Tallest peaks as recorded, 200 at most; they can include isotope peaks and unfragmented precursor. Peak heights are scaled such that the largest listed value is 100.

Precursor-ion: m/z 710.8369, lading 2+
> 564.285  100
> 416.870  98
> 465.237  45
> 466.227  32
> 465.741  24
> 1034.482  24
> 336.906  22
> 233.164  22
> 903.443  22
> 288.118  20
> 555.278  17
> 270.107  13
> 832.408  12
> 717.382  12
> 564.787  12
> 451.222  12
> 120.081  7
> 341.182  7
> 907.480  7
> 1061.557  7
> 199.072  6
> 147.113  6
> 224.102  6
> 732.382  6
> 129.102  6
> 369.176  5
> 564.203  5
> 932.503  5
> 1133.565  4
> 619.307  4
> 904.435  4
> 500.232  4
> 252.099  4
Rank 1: ESAVMADIDNIDK (secure)
Monoisotopic mass: 1419.6552 Da
Mass error: +2.9 ppm
Intensity explained: 22%
Cleavages seen: 6 of 12
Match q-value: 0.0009
Source protein: ATP-dependent RNA helicase HCA4 (HCA4, P20448)
Location: 649-661
Taxon: Saccharomyces cerevisiae
Neutral mass: 1419.659 Da
Residues whose order the peaks leave open: E1-A3, I8-D12
Ions assigned:
y1-H2O	129.102
y1	147.113
b2-H2O	199.072
b3-H2O	270.107
b3	288.118
b4-H2O	369.176
y6	717.382
y7	832.408
y8	903.443
y9	1034.482
y10	1133.565

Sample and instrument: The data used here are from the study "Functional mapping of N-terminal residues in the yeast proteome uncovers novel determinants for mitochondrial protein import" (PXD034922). Organism: Saccharomyces cerevisiae. The proteins had been digested by trypsin. Fragmentation was carried out by HCD, with Q Exactive as the instrument.